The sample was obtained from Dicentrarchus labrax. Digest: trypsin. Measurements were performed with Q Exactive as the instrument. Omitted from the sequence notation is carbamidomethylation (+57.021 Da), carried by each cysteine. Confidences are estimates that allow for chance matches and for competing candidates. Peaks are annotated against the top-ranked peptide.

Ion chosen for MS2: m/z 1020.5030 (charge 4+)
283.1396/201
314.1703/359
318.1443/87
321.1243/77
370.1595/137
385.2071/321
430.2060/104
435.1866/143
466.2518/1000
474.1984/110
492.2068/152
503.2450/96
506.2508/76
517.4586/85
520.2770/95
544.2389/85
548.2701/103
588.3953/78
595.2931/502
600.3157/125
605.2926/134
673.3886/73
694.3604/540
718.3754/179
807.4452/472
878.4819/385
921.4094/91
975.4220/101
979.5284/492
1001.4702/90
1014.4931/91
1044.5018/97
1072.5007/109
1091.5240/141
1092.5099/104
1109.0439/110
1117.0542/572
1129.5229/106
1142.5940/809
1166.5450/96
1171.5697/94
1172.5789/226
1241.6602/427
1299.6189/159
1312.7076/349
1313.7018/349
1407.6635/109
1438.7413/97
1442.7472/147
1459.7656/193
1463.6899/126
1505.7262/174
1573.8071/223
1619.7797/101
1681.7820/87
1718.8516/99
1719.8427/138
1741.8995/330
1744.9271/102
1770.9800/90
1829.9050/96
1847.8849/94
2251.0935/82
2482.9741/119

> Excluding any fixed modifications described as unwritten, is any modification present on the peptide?
The answer is no.

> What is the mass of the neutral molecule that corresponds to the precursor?
4077.983 Da, found by subtracting 1.00728 from the m/z and multiplying the difference by 4.

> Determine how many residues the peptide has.
38 residues in total.

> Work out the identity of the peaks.
466.2518 is y4, 595.2931 is y5 +E, 694.3604 is y6 +V, 807.4452 is y7 +I, 878.4819 is y8 +A, 979.5284 is y9 +T, 1142.5940 is y10 +Y, 1241.6602 is y11 +V, 1312.7076 is y12 +A, 1459.7656 is y13 +F, 1573.8071 is y14 +N, 1741.8995 is y16 +PA, 1117.0542 is y21^2, 1847.8849 is y34^2, 314.1703 is b3 +ALE, 385.2071 is b4 +A, 548.2701 is b5 +Y, 605.2926 is b6 +G, 718.3754 is b7 +L, 1505.7262 is b14, 1619.7797 is b15 +N, 1442.7472 is y13-17, 1172.5789 is y22-17^2, 520.2770 is a5, 283.1396 is PAN internal, 430.2060 is DKW internal, 492.2068 is PYSGS internal, 600.3157 is PANFAV internal, 1313.7018 is y12 13C

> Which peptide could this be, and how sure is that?
#1 ALEAYGLDSDKWGVNVQPYSGSPANFAVYTAIVEPHGR	99%

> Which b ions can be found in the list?
b3, b4, b5, b6, b7, b14 and b15.

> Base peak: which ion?
At m/z 466.2518: y4, corresponding to the last 4 residues (PHGR), charge 1+.

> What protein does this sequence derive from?
Serine hydroxymethyltransferase (A0A8P4GJ62), residues 102 to 139; number of other genes with the same peptide: 7.